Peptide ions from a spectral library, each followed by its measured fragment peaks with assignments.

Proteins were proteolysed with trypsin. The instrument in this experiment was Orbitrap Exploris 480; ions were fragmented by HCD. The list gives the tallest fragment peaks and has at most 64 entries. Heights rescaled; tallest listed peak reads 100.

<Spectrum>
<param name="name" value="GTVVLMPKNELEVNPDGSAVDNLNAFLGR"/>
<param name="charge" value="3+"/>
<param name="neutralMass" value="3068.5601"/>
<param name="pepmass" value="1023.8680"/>
<moz>120.081 129.102 136.075 159.091 175.119 217.081 232.140 240.134 299.171 316.150 345.224 357.214 470.301 492.293 503.287 583.325 596.353 656.353 677.370 709.440 711.362 764.376 773.385 810.435 822.526 830.407 842.408 872.416 888.469 904.493 921.587 922.569 924.476 931.466 972.478 988.003 1006.481 1015.002 1015.967 1018.501 1019.521 1020.494 1055.517 1069.579 1118.585 1153.618 1158.574 1169.575 1182.631 1189.622 1205.605 1276.652 1311.696 1327.712 1333.670 1410.786 1411.752 1432.731 1448.703 1524.808 1525.810 1527.769 1545.767 1547.752</moz>
<I>21 18 20 12 10 17 17 16 9 26 8 13 10 9 9 9 34 9 14 11 18 10 100 15 18 17 9 16 9 13 14 10 23 9 9 9 35 24 12 9 38 14 12 11 27 12 8 9 9 24 13 12 20 23 19 15 8 8 14 25 28 8 46 11</I>
<label>"immonium F" "" "" "" "y1+" "" "y2+" "b3-H2O+" "int. LNA" "" "y3+" "b4+" "b5+" "y4+" "" "b6-H2O+" "" "b12++" "y6+" "" "int. PKNELE" "y15-H2O++" "y15++" "" "" "y16++" "" "" "b17-H2O++" "y8+" "" "" "" "" "" "" "" "" "" "" "y9+" "" "" "b10+" "y10+" "" "" "" "" "y11+" "" "y12+" "b12+" "" "y13+" "b13+" "" "" "y14+" "b14+" "b14+ M+1" "y15-H2O+" "y15+" ""</label>
</Spectrum>
Assignment confidence: 0.99

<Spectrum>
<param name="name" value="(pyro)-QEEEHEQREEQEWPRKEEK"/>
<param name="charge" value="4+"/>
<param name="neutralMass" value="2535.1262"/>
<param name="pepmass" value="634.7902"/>
<moz>102.055 110.072 120.080 129.102 130.086 136.076 147.113 159.092 213.087 241.082 258.145 276.155 283.144 370.124 486.768 538.507 542.511 542.760 570.265 570.521 574.772 575.023 585.295 591.298 592.268 592.760 603.018 619.545 619.798 625.784 626.037 626.284 628.305 628.638 630.288 630.537 630.786 654.257 673.989 674.323 679.998 711.323 717.013 717.339 718.289 719.421 723.010 745.335 748.333 748.678 754.335 760.350 761.028 765.261 766.021 766.374 770.347 782.815 788.347 791.674 796.406 797.353 803.359 813.380</moz>
<I>13 8 4 48 9 3 14 5 4 10 8 11 3 4 12 3 3 3 3 5 3 3 5 15 6 3 5 6 5 6 10 10 6 10 71 100 83 3 4 6 21 3 3 5 5 4 8 3 3 4 18 4 4 8 4 6 11 16 4 5 5 21 24 3</I>
<label>"immonium E" "immonium H" "" "y1-H2O+" "y1-NH3+" "" "y1+" "immonium W" "a2+" "b2+" "y2-H2O+" "y2+" "" "b3+" "y7++" "" "y16++++" "y16++++ M+1" "" "" "y17++++" "y17++++ M+1" "" "y13+++" "" "" "" "" "" "" "" "" "" "" "p-H2O++++" "p-NH3++++" "p-NH3++++ M+1" "b10++" "" "" "y15+++" "b16+++" "" "" "b11++" "" "y16+++" "" "" "" "b17+++" "" "" "b6+" "y17+++" "" "" "b12++" "" "" "" "b18+++" "" ""</label>
</Spectrum>
Assignment confidence: 0.99